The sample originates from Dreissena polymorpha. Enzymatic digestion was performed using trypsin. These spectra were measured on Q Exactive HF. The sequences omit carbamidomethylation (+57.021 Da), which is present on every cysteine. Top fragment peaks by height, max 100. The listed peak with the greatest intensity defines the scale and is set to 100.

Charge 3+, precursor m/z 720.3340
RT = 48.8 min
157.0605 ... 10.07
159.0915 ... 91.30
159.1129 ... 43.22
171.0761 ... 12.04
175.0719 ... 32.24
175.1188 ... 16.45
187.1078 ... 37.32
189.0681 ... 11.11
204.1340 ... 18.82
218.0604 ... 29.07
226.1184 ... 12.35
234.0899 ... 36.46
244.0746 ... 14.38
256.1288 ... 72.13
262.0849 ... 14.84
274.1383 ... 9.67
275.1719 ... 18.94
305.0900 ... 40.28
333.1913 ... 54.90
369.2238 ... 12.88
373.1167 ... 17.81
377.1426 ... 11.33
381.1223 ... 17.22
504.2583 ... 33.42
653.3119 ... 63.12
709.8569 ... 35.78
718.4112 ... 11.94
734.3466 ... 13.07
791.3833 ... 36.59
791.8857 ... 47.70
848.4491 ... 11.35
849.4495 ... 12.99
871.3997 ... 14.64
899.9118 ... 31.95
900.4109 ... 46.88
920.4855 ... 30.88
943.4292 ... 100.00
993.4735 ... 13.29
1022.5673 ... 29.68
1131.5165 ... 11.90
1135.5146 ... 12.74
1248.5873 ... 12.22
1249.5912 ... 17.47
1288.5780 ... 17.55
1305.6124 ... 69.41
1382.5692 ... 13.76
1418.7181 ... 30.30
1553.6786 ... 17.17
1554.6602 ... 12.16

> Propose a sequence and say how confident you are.
SSVSGCYLGGSDRVTEGNWK
Probability correct: 99%

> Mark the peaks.
333.19 y2 | 504.26 y4 | 734.35 y6 | 1248.59 y11 | 1305.61 y12 | 653.31 y12²⁺ | 1418.72 y13 | 709.86 y13²⁺ | 791.38 y14²⁺ | 871.40 y15²⁺ | 899.91 y16²⁺ | 943.43 y17²⁺ | 175.07 b2 | 274.14 b3 | 1288.58 y12-NH3 | 157.06 b2-H2O | 256.13 b3-H2O | 159.11 internal SV-CO | 187.11 internal SV | 218.06 internal GC | 305.09 internal SGC | 381.12 internal GCY | 159.09 imm(W) | 791.89 y14²⁺ isotope | 900.41 y16²⁺ isotope | 1249.59 y11 isotope

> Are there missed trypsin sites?
Count: 1. Location: after R13.

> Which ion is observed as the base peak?
The ion y17²⁺ gives the peak at m/z 943.4292; it corresponds to the last 17 residues (SGCYLGGSDRVTEGNWK), charge 2+.